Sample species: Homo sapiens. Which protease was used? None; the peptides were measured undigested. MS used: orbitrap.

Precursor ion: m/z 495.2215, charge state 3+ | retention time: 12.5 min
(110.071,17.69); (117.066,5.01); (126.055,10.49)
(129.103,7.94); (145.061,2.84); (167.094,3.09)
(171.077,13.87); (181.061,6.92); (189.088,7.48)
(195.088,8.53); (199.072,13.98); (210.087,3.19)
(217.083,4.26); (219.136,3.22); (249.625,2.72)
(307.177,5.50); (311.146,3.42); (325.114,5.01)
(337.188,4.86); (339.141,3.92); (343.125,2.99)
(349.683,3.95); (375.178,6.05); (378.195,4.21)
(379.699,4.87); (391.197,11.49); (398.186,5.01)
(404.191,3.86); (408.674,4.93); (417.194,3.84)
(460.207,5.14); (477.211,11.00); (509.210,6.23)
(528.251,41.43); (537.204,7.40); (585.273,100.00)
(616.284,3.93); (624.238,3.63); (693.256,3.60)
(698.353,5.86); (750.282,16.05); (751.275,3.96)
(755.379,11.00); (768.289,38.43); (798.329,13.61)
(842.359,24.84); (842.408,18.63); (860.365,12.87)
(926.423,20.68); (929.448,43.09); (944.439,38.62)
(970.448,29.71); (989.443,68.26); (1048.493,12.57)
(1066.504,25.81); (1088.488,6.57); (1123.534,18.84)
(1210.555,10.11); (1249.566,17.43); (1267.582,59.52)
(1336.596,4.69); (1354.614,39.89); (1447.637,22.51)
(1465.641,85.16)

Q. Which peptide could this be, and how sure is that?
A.
1) ESGSGHSSGLGHRES: high

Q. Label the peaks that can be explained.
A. 585.273 y5, 1267.582 y13, 929.448 y9, 528.251 y4, 1354.614 y14, 768.289 b9-H2O, 1066.504 y10, 1123.534 y11, 842.408 y8, 110.071 immonium H, 1249.566 b13, 199.072 b2-H2O, 1048.493 y10-H2O, 391.197 y3, 755.379 y7, 1210.555 y12, 195.088 int. GH, 189.088 a2, 537.204 b6-H2O, 698.353 y6, 117.066 int. SG-CO, 1336.596 y14-H2O, 217.083 b2, 378.195 y7 2+, 349.683 y6 2+, 616.284 b13-H2O 2+, 339.141 int. GSGH, 404.191 y12 3+, 624.238 b7-H2O, 167.094 int. GH-CO, 343.125 b4-H2O, 145.061 int. SG